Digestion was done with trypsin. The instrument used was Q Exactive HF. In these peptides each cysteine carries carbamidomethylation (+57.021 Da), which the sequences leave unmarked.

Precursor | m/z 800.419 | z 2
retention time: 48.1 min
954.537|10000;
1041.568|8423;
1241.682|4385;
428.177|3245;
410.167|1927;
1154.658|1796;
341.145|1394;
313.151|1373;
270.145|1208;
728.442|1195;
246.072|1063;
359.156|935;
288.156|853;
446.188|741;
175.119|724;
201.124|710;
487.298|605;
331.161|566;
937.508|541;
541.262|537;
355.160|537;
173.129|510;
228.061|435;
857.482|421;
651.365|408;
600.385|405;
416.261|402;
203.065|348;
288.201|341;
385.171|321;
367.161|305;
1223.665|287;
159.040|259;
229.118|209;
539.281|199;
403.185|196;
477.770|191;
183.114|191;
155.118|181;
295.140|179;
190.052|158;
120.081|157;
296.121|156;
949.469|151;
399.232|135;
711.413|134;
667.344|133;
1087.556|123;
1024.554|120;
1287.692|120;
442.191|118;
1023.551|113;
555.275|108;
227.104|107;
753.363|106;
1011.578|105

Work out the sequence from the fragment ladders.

Precursor: m/z 800.419; charge: 2+; neutral mass: 1598.823 Da.

Series: y; read from: C-terminus; start: water plus a proton (19.018):
y1 175.119: +156.101 = R
y2 288.201: +113.082 = L/I
y3 416.261: +128.060 = Q
y4 487.298: +71.037 = A
y5 600.385: +113.087 = L/I
y6 728.442: +128.057 = Q
y7 857.482: +129.040 = E
y8 954.537: +97.055 = P
y9 1041.568: +87.031 = S
y10 1154.658: +113.090 = L/I
y11 1241.682: +87.024 = S
From the end of the y ladder to the whole peptide (MH+): 358.15 = a gap of unknown composition

b series, N-terminal residue first, counted from a proton (1.007):
b1 159.040: +158.033 = D with the terminal +43.01
b2 246.072: +87.032 = S
b3 359.156: +113.084 = L/I
b4 446.188: +87.032 = S

So the match is [Carbamyl]-DSISLSPEQLAQLR, and its mass works out to 1598.826 Da. Telling L from I takes more than these masses.

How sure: good
Peak identities: 159.040 b1; 173.129 internal SI-CO; 175.119 y1; 183.114 internal SI-H2O; 201.124 internal SI; 227.104 internal PE; 228.061 b2-H2O; 246.072 b2; 270.145 internal SIS-H2O; 288.156 internal SIS; 288.201 y2; 331.161 a3; 341.145 b3-H2O; 355.160 internal PEQ; 359.156 b3; 399.232 y3-NH3; 416.261 y3; 428.177 b4-H2O; 442.191 internal SPEQ; 446.188 b4; 477.770 y8++; 487.298 y4; 539.281 internal PEQLA; 541.262 b5-H2O; 600.385 y5; 667.344 internal PEQLAQ; 711.413 y6-NH3; 728.442 y6; 857.482 y7; 937.508 y8-NH3; 954.537 y8; 1023.551 y9-H2O; 1024.554 y9-H2O isotope; 1041.568 y9; 1154.658 y10; 1223.665 y11-H2O; 1241.682 y11